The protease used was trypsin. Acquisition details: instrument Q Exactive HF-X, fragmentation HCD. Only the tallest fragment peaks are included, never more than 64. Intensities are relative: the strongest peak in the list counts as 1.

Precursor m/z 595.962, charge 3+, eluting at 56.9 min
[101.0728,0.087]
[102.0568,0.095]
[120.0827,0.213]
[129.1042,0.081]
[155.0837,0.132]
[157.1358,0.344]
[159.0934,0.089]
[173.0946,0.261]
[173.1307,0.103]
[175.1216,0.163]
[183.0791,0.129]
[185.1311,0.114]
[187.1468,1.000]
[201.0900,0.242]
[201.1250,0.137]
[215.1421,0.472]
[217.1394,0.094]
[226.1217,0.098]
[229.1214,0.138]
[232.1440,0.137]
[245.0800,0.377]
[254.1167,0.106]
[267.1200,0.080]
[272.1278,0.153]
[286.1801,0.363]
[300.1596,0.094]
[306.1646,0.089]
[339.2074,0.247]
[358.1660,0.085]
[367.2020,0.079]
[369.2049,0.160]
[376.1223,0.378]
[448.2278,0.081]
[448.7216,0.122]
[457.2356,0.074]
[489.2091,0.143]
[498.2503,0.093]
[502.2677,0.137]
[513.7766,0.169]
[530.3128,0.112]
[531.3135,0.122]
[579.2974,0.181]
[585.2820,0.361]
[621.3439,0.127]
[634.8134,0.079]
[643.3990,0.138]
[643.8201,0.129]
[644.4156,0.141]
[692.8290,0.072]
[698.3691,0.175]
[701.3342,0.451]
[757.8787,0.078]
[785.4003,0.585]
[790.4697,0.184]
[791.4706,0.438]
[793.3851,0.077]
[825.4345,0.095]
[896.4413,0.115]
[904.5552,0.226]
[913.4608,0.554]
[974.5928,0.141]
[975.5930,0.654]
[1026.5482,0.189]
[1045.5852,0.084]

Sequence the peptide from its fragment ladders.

For precursor m/z 595.962 and charge 3+: neutral mass 1784.864 Da.

The y ladder begins at 19.018 (water plus a proton) and is read from the C-terminus:
y1 175.1216: +156.1038 = R
y2 232.1440: +57.0224 = G
y3 369.2049: +137.0609 = H
y4 498.2503: +129.0454 = E
y5 585.2820: +87.0317 = S
y6 698.3691: +113.0871 = L/I
y7 785.4003: +87.0312 = S
y8 913.4608: +128.0605 = Q
y9 1026.5482: +113.0874 = L/I
Delta mass, final y ion to intact peptide (MH+): 759.32 = a gap of unknown composition

The b series is read from the N-terminus and starts from a proton (1.007):
b2 201.0900: +200.0827 = possibly A + E
b3 272.1278: +71.0378 = A

From b 272.1278, y 1026.5482 and the neutral mass: 488.20 = a gap of unknown composition

Combined: [gap 200.0827]A[gap 488.20]LQSLSEHGR. These steps give only the mass of each gap. Any L could be I.

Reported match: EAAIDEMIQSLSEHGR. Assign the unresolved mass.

Gap 200.0827 -> EA (200.080)
Gap 488.20 -> IDEM (488.194)
Peptide mass: 1784.836 Da (calculated).

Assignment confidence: very strong, 99%
Annotated peaks: {"175.1216": "y1", "232.1440": "y2", "369.2049": "y3", "498.2503": "y4", "585.2820": "y5", "698.3691": "y6", "785.4003": "y7", "913.4608": "y8", "457.2356": "y8 2+", "1026.5482": "y9", "513.7766": "y9 2+", "579.2974": "y10 2+", "643.8201": "y11 2+", "701.3342": "y12 2+", "757.8787": "y13 2+", "201.0900": "b2", "272.1278": "b3", "896.4413": "y8-NH3", "448.2278": "y8-H2O 2+", "448.7216": "y8-NH3 2+", "634.8134": "y11-H2O 2+", "183.0791": "b2-H2O", "254.1167": "b3-H2O", "367.2020": "b4-H2O", "102.0568": "a1", "173.0946": "a2", "300.1596": "int(AID)", "358.1660": "int(IDE)", "376.1223": "int(DEM)", "489.2091": "int(IDEM)", "101.0728": "immonium Q"}
Likely co-fragmented peptide: TIALFINQIR [z=2] - b2 215.1421, b3 286.1801, y4 530.3128, y5 643.3990, y6 790.4697, y8 974.5928